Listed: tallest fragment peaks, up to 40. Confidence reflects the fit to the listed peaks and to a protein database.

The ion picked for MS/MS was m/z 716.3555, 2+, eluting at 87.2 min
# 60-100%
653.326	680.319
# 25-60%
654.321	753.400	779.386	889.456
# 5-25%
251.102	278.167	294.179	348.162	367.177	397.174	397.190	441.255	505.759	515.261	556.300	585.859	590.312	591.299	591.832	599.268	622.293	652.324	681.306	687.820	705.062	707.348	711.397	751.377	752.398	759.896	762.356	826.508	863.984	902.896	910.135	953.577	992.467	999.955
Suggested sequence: (pyro)-QGNLFHVPDFFK
Assignment confidence: strong
Modified residues: cyclisation to pyroglutamate on the N-terminus
Theoretical neutral mass: 1430.6983 Da
Error: -1.3 ppm
Matched intensity: 44%
Bonds covered: 5 of 11
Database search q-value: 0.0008
Precursor neutral mass: 1430.696 Da
Fragment annotation:
294.18 → y2
441.26 → y3
653.33 → y5
752.40 → y6
889.46 → y7
680.32 → b6
779.39 → b7
652.32 → y11-NH3++
762.36 → b7-NH3
707.35 → p-H2O++

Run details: Source species: Adineta vaga. Experimental condition: material: whole animal soluble protein extract. Proteolysis: trypsin. Measured on timsTOF Pro.